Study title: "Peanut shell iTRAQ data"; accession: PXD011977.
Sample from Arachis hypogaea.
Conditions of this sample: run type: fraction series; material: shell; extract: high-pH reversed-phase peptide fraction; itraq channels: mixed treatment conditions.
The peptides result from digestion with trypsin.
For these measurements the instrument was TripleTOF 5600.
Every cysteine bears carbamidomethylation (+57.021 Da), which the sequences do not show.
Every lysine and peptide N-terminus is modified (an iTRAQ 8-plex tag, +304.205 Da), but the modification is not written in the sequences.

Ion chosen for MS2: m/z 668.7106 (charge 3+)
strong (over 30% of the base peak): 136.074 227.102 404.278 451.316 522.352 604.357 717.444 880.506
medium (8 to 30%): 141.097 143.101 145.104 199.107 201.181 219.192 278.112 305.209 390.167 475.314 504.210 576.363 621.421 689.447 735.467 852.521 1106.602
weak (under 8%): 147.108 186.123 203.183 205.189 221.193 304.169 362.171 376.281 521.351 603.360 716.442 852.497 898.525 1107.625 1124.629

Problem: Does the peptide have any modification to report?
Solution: No, there is none to report.

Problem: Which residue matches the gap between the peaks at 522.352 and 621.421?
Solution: Taking the difference yields 99.069, in agreement with valine (V), residue mass 99.068.

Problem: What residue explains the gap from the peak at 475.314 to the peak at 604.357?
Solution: The observed gap, 129.043, agrees with the residue mass of glutamate (E), 129.043.

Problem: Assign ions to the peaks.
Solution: 136.074 imm. Y, 199.107 internal-PE-CO, 227.102 internal-PE, 278.112 internal-YN, 305.209 tag ion, 376.281 a1, 390.167 internal-YPE, 404.278 b1, 451.316 y1, 475.314 b2, 504.210 internal-PEYN, 522.352 y2, 576.363 a3, 604.357 b3, 621.421 y3, 689.447 a4, 717.444 b4, 735.467 y4, 880.506 b5, 898.525 y5, 1106.602 b7, 1124.629 y7

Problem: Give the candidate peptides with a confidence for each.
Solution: VAELYPEYNVAK (confidence 0.99)

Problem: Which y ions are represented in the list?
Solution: y1, y2, y3, y4, y5 and y7.